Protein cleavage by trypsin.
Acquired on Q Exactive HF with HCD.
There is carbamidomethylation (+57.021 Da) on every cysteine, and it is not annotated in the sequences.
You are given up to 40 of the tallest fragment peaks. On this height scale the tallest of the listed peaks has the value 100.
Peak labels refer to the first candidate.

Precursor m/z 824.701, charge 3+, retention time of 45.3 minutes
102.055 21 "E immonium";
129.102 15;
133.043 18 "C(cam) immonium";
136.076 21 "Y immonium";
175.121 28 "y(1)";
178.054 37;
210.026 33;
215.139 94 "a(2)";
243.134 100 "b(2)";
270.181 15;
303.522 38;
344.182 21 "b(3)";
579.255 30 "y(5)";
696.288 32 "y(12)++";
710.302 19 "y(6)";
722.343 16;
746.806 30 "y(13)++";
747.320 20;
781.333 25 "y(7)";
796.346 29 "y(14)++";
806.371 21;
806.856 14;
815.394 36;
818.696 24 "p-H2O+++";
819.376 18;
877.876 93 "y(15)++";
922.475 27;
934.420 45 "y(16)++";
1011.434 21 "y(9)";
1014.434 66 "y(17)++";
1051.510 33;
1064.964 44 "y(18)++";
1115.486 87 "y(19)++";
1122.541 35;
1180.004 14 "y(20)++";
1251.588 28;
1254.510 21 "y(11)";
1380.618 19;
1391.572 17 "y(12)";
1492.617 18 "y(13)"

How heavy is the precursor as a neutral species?
2471.081 Da, i.e. (m/z − 1.00728) × 3.

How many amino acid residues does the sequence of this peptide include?
Peptide length = 21 residues.

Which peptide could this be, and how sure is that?
1. LETTCIYVTHDQTEAMTMGDR | 99%
Likely interfering peptide: LGVEEAEVTNEANFK (2+, m/z 825.41): b(3) 270.181, y(6) 722.343, y(9) 1051.510, y(10) 1122.541, y(11) 1251.588